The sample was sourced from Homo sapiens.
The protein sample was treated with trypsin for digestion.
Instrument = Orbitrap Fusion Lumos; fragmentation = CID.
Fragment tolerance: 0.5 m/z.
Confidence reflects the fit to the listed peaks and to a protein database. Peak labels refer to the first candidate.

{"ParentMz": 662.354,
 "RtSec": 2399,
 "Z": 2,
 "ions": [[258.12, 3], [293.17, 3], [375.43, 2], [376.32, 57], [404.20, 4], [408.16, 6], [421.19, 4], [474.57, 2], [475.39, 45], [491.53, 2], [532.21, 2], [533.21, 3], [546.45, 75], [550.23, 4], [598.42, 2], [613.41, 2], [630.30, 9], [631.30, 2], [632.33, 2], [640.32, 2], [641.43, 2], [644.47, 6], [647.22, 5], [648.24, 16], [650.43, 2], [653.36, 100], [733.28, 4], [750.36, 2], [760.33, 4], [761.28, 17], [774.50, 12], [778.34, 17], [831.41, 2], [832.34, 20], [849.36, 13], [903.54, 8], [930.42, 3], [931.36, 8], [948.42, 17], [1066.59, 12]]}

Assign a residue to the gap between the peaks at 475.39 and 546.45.
The residue matching the gap of 71.06 is alanine (A), residue mass 71.04.

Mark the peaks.
y1 +K[TMT6plex] = 376.32, y2 +V = 475.39, y3 +A = 546.45, y5 +DI = 774.50, y6 +E = 903.54, y7 +Y = 1066.59, y8++ +E = 598.42, b2 +QE = 258.12, b3 +Y = 421.19, b4 +E = 550.23, b6 +DI = 778.34, b7 +A = 849.36, b8 +V = 948.42, b3-NH3 = 404.20, b4-H2O = 532.21, b4-NH3 = 533.21, b5-H2O = 647.22, b5-NH3 = 648.24, b6-H2O = 760.33, b6-NH3 = 761.28, b7-H2O = 831.41, b7-NH3 = 832.34, b8-H2O = 930.42, b8-NH3 = 931.36, a6 = 750.36, precursor-H2O++ = 653.36

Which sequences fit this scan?
QEYEDIAVK[TMT6plex]
Confidence: very strong
Other possibilities: nothing close

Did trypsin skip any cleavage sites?
It has none.

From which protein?
UDP-N-acetylglucosamine--peptide N-acetylglucosaminyltransferase 110 kDa subunit (OGT, O15294), residues 974 to 982.